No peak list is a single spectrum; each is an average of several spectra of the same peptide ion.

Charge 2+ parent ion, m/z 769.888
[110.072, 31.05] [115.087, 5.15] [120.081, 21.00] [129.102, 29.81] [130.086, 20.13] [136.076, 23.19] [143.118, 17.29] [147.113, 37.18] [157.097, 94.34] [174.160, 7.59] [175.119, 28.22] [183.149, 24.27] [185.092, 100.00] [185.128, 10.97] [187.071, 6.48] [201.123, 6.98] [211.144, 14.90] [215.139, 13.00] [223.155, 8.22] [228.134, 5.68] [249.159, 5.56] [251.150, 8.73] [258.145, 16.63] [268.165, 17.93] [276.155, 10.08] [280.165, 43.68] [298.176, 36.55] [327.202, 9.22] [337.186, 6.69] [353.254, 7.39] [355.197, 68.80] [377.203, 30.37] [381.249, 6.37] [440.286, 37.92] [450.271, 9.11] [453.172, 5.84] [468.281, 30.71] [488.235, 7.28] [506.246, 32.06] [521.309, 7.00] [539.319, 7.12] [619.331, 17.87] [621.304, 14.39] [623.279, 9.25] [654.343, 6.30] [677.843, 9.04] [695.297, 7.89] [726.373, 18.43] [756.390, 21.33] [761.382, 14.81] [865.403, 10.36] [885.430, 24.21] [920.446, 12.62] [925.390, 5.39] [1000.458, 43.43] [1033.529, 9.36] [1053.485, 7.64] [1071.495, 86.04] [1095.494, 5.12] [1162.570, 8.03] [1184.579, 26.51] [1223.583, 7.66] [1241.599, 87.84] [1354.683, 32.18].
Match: SPLGLADEHIETEK
Conf.: 0.99
Mods: none
Bond coverage: 13 of 13
Marked peaks:
* 110.07 = immonium H
* 129.10 = y1-H2O
* 130.09 = y1-NH3
* 147.11 = y1
* 157.10 = a2
* 183.15 = internal-PL-CO
* 185.09 = b2
* 185.13 = internal-LA
* 187.07 = internal-AD
* 211.14 = internal-PL
* 223.16 = internal-HI-CO
* 251.15 = internal-HI
* 258.15 = y2-H2O
* 268.17 = internal-PLG
* 276.16 = y2
* 280.17 = b3-H2O
* 298.18 = b3
* 327.20 = a4
* 337.19 = b4-H2O
* 355.20 = b4
* 377.20 = y3
* 381.25 = internal-PLGL
* 440.29 = a5
* 450.27 = b5-H2O
* 453.17 = internal-ADEH
* 468.28 = b5
* 488.24 = y4-H2O
* 506.25 = y4
* 521.31 = b6-H2O
* 539.32 = b6
* 619.33 = y5
* 621.30 = y11²⁺
* 654.34 = b7
* 677.84 = y12²⁺
* 726.37 = y13²⁺
* 756.39 = y6
* 761.38 = precursor-NH3²⁺
* 885.43 = y7
* 920.45 = b9
* 1000.46 = y8
* 1033.53 = b10
* 1053.49 = y9-H2O
* 1071.50 = y9
* 1162.57 = b11
* 1184.58 = y10
* 1223.58 = y11-H2O
* 1241.60 = y11
* 1354.68 = y12

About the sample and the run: The sample was obtained from Escherichia coli. Ion dissociation was performed by HCD.